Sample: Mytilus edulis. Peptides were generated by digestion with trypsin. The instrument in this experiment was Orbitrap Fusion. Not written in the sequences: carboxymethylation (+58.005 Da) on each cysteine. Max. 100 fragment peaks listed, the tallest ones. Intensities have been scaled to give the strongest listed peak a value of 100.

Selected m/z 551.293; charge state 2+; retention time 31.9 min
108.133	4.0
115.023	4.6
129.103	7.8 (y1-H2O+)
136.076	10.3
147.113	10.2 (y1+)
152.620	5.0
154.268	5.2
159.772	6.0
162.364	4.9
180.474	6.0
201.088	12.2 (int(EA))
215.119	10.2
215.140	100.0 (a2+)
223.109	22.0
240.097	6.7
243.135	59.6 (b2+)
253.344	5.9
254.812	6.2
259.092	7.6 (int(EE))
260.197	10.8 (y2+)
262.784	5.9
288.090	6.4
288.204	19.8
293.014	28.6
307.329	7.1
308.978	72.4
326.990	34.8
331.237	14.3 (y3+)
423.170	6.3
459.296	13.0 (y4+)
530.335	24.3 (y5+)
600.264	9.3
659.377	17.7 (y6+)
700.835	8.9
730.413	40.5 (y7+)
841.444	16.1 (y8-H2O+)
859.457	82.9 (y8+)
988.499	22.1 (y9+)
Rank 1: LEEAEAQALK [0.99]
Formula: C47H80N12O18 | Theoretical neutral mass: 1100.5714 Da | Bond coverage: 9 of 9 | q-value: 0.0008